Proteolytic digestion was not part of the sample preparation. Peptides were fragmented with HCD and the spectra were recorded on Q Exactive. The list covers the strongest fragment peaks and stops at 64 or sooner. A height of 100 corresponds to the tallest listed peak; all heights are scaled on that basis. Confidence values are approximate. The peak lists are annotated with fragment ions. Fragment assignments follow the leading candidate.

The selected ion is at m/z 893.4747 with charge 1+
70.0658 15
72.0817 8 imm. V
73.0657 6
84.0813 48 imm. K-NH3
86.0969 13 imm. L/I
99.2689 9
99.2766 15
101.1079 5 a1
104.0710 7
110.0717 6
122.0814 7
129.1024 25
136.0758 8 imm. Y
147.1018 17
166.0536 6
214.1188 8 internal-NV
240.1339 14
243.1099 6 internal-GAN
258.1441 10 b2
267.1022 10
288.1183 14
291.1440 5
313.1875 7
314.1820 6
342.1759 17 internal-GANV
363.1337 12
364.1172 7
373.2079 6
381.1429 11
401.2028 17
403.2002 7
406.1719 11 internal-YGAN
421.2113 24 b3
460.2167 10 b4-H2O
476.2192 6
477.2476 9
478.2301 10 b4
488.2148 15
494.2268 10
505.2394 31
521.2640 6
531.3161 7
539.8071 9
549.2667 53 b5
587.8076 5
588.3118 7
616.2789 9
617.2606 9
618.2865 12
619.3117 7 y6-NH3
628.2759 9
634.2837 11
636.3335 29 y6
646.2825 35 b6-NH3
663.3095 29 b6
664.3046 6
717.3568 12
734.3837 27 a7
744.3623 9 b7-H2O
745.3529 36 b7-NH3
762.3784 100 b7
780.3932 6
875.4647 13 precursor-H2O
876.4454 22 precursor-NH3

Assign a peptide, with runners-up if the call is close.
KEYGANVL (confidence 0.99)

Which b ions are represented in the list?
b2, b3, b4, b5, b6 and b7.